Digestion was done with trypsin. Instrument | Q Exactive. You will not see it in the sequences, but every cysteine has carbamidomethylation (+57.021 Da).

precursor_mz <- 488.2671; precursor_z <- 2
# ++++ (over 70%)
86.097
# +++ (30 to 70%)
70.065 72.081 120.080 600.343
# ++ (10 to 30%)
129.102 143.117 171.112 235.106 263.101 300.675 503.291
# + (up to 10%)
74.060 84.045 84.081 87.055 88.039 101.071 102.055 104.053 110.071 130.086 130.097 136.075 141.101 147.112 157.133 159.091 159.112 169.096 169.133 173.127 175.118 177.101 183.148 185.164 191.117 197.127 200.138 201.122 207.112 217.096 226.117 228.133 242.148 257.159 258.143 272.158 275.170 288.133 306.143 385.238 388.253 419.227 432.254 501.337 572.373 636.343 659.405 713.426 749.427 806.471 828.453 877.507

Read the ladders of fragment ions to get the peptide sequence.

Precursor (2+) at m/z 488.2671: neutral mass 974.520 Da.

y ions read from the C-terminal end; the starting point is water plus a proton (19.018):
y1 175.118: +156.100 = R
y? 432.254: +257.136 = a gap, perhaps A + W, or E + K, or R + T
y? 503.291: +71.037 = A
y? 600.343: +97.052 = P
y? 713.426: +113.083 = L/I
y? 828.453: +115.027 = D
Gap between the last y ion and the whole peptide (MH+): 147.07 = F

These steps get as far as FDLPA<257.136>R, leaving the gaps open. Leu and Ile weigh the same, so both are written L.

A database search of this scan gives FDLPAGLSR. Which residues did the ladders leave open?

- GLS: calculated 257.138, observed 257.136
Whole peptide: calculated 974.519 Da, measured 974.520.

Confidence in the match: firm
Peaks accounted for: 70.07 Imm-P | 86.10 Imm-L/I | 88.04 Imm-D | 120.08 Imm-F | 141.10 internal PA-CO | 143.12 internal GL-CO | 169.10 internal PA | 171.11 internal GL | 173.13 internal LS-CO | 175.12 y1 | 201.12 internal LS | 226.12 internal PAG | 235.11 a2 | 242.15 internal AGL | 258.14 internal GLS | 263.10 b2 | 300.68 y6++ | 432.25 y4 | 503.29 y5 | 600.34 y6 | 713.43 y7 | 828.45 y8